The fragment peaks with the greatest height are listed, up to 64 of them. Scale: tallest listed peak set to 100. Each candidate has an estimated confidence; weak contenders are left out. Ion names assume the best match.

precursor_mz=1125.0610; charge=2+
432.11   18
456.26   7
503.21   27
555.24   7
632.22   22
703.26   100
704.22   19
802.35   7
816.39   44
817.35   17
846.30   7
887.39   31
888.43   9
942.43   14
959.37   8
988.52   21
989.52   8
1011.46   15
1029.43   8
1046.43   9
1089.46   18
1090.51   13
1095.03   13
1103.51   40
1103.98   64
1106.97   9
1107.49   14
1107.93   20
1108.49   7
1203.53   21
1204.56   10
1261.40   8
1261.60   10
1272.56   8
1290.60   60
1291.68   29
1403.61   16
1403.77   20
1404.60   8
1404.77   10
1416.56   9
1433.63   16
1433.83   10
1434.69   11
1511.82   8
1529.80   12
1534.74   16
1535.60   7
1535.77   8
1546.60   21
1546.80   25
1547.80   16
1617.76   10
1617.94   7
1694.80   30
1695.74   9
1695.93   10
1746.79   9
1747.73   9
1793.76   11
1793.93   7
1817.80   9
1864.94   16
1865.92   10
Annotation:
| m/z | ion |
|---|---|
| 432.11 | y3 |
| 456.26 | b4 |
| 503.21 | y4 |
| 555.24 | b5 |
| 632.22 | y5 |
| 703.26 | y6 |
| 704.22 | y6+i |
| 816.39 | y7 |
| 817.35 | y7+i |
| 846.30 | b7 |
| 887.39 | y8 |
| 888.43 | y8+i |
| 942.43 | b8-17 |
| 959.37 | b8 |
| 988.52 | y9 |
| 989.52 | y9+i |
| 1011.46 | y18^2 |
| 1029.43 | b9-17 |
| 1046.43 | b9 |
| 1089.46 | y10 |
| 1090.51 | y10+i |
| 1203.53 | y11 |
| 1204.56 | y11+i |
| 1261.60 | b11 |
| 1272.56 | y12-18 |
| 1290.60 | y12 |
| 1291.68 | y12+i |
| 1403.77 | y13 |
| 1404.60 | y13+i |
| 1416.56 | b13-17 |
| 1433.63 | b13 |
| 1534.74 | y14 |
| 1535.60 | y14+i |
| 1546.80 | b14 |
| 1547.80 | b14+i |
| 1617.76 | b15 |
| 1694.80 | y15 |
| 1695.74 | y15+i |
| 1746.79 | b16 |
| 1747.73 | b16+i |
| 1793.76 | y16 |
| 1817.80 | b17 |
| 1864.94 | y17 |
| 1865.92 | y17+i |
Assignment: VQR[Deamidated]AVC[Carbamidomethyl]MLSNTTAIAEAWAR
Certainty: near certain
PTMs: citrullination on R3 and carbamidomethylation on C6; Formula: C95H157N29O30S2; Intensity explained: 72%; Bonds covered: 16 of 19; Observed mass: 2248.107 Da; Order not shown by the fragments: V1-Q2, W18-R20

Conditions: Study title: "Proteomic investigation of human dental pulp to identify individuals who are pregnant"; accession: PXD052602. The sample analysed here came from Homo sapiens. Sample conditions: material: dental pulp. Enzymatic digestion was performed using trypsin. Acquired on LTQ Orbitrap Elite with CID. Expect fragment mass errors of up to 0.5 m/z.